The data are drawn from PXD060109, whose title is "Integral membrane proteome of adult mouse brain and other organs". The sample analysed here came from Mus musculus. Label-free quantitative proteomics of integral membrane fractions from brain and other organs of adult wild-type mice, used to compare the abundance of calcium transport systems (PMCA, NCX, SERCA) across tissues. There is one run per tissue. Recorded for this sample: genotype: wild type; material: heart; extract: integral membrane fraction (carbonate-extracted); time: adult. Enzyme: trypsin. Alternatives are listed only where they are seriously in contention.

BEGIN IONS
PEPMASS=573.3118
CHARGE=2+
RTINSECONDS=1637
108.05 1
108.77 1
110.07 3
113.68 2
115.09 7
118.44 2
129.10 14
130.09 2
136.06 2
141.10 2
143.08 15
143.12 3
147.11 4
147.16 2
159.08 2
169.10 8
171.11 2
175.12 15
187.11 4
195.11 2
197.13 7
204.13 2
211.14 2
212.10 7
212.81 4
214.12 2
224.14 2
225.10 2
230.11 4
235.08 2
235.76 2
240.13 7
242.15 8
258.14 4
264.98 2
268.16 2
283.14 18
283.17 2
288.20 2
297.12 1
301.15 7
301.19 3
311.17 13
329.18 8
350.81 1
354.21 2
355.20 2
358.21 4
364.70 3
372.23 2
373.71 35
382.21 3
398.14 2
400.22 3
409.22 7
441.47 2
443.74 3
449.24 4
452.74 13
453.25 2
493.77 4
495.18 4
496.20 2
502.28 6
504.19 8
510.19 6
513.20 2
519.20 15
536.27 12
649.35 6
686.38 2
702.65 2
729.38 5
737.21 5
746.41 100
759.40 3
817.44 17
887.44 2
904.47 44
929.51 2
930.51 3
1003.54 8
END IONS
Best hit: AAVSAPLSHHR
Match probability: 0.99
Elemental formula: C49H80N18O14
Monoisotopic mass: 1144.6101 Da
Precursor error: -1.0 ppm
Share of listed intensity explained: 69%
Bond coverage: 8 of 10
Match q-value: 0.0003
Organism: Mus musculus
Order not shown by the fragments: none
Matched peaks:
746.41	y_6
904.47	y_8
373.71	y_6 2+
817.44	y_7
175.12	y_1
143.08	b_2
311.17	b_4-H2O
452.74	y_8 2+
536.27	y_4
169.10	internal AP
329.18	b_4
1003.54	y_9
242.15	b_3
240.13	internal AVS-H2O
115.09	a_2
409.22	y_7 2+
502.28	y_9 2+
649.35	y_5
729.38	y_6-NH3
187.11	internal VS
449.24	y_3
258.14	internal AVS
382.21	b_5-H2O
143.12	internal AV-CO
301.19	a_4
110.07	H immonium
364.70	y_6-H2O 2+
400.22	b_5
159.08	internal SA
372.23	a_5
887.44	y_8-NH3
355.20	internal VSAP
141.10	internal AP-CO
211.14	internal PL
225.10	internal SH
224.14	b_3-H2O
171.11	internal AV